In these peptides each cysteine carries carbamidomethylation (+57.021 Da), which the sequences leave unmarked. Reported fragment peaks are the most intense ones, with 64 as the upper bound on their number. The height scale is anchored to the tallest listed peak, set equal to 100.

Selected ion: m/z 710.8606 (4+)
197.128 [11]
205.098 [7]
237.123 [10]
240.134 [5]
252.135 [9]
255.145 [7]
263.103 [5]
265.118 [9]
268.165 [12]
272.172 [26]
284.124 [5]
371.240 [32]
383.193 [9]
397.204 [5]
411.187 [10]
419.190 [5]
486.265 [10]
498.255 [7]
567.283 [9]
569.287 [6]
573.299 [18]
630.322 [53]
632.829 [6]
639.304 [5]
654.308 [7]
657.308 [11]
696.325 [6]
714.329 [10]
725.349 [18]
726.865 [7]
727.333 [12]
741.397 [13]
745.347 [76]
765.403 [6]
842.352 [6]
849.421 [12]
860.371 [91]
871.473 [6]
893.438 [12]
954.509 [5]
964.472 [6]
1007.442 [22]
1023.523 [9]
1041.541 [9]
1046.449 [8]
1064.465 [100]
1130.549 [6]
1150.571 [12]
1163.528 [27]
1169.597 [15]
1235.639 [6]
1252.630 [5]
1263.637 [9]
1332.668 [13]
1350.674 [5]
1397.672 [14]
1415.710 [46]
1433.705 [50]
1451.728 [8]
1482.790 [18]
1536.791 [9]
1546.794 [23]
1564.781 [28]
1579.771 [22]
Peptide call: YTQSGGVRPFGISTLIVGFDN(deam)GSDVPR
Confidence: confident, 99%
Calculated mass: 2839.4141 Da; Mass error: -0.3 ppm; Share of listed intensity explained: 63%; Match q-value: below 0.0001; Protein's organism: Sordaria macrospora; Neutral mass: 2839.413 Da
Explained peaks:
ion	m/z
internal VP	197.128
internal FG	205.098
a2	237.123
y2-NH3	255.145
internal FD	263.103
b2	265.118
y2	272.172
y3	371.240
internal VGFD	419.190
y4	486.265
y5	573.299
y6	630.322
y7-H2O	727.333
y7	745.347
b8	849.421
y8	860.371
y9	1007.442
y10-H2O	1046.449
y10	1064.465
b11	1150.571
y11	1163.528
b12	1263.637
b13-H2O	1332.668
b13	1350.674
b14-H2O	1433.705
b14	1451.728
b15-H2O	1546.794

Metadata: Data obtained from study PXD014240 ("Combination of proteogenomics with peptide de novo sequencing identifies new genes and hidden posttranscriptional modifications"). Taxonomy: Sordaria macrospora. Recorded for this sample: strain: R19027 (wild type); genotype: wild type; genome: PRJNA391581; material: mycelium; time: 7 days; medium: BMM liquid medium; method: trypsin digestion, pH 8. The proteins were cleaved with trypsin.